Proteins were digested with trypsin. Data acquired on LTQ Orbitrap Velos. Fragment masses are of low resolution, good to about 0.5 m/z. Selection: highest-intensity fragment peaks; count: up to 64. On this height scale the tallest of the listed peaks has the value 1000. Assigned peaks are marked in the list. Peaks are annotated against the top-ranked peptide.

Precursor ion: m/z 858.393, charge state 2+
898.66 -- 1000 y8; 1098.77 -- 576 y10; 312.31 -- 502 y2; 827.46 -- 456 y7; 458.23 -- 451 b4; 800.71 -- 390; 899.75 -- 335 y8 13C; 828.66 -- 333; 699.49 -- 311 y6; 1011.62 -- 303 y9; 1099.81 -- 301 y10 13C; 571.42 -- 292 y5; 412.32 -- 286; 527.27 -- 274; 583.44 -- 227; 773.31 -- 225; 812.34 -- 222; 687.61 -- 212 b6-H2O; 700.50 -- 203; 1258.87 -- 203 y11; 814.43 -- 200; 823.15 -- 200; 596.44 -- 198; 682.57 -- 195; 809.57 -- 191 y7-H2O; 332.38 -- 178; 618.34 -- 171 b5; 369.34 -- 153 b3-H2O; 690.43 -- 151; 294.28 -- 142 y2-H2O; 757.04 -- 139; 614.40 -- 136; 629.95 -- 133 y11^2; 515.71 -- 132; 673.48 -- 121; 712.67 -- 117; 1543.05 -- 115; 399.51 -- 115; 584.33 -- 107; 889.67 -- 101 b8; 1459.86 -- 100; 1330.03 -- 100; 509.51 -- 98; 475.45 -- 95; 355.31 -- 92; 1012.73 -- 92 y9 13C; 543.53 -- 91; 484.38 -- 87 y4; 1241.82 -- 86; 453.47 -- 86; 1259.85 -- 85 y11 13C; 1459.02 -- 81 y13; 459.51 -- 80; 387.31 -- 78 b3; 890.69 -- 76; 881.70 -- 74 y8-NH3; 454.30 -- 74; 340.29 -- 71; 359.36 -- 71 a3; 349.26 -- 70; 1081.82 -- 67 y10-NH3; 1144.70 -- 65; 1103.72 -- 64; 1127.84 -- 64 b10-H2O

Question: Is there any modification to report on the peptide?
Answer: Yes, as follows: carbamidomethylation on the N-terminus and carbamidomethylation on C5.

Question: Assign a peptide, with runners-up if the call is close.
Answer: [Carbamidomethyl]-ISEAC[Carbamidomethyl]SLAQQSGDHR
Reliability: 85%
Other possibilities: something else - 15%

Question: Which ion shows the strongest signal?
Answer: Ion: y8. m/z: 898.66. Corresponds to the last 8 residues (AQQSGDHR), charge 1+.